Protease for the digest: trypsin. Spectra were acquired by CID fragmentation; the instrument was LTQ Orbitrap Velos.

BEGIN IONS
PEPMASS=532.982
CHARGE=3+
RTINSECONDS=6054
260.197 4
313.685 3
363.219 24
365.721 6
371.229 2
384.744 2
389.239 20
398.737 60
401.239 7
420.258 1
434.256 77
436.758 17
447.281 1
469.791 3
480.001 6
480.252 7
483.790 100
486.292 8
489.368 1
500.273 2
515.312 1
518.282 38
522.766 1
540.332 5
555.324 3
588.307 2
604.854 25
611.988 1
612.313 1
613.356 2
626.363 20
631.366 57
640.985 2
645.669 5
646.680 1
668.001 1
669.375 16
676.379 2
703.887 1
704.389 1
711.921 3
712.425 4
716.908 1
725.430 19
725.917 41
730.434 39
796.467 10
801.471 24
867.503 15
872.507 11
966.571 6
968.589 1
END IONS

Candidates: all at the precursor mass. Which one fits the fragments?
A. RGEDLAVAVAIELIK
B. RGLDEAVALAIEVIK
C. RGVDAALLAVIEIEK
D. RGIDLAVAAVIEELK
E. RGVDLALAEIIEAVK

Selected: D, RGIDLAVAAVIEELK. Matching b and y ions: 3 for A, 4 for B, 16 for C, 26 for D and 10 for E.

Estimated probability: 0.99
Fragment annotation: 260.197 -> y2, 313.685 -> b6^2, 363.219 -> b7^2, 365.721 -> y6^2, 371.229 -> y3-H2O, 389.239 -> y3, 398.737 -> b8^2, 401.239 -> y7^2, 434.256 -> b9^2, 436.758 -> y8^2, 483.790 -> b10^2, 486.292 -> y9^2, 500.273 -> y4-H2O, 518.282 -> y4, 540.332 -> b11^2, 555.324 -> b5, 604.854 -> b12^2, 613.356 -> y5-H2O, 626.363 -> b6, 631.366 -> y5, 669.375 -> b13^2, 711.921 -> y14-H2O^2, 712.425 -> y6-H2O, 716.908 -> b14-H2O^2, 725.430 -> b7, 725.917 -> b14^2, 730.434 -> y6, 796.467 -> b8, 801.471 -> y7, 867.503 -> b9, 872.507 -> y8, 966.571 -> b10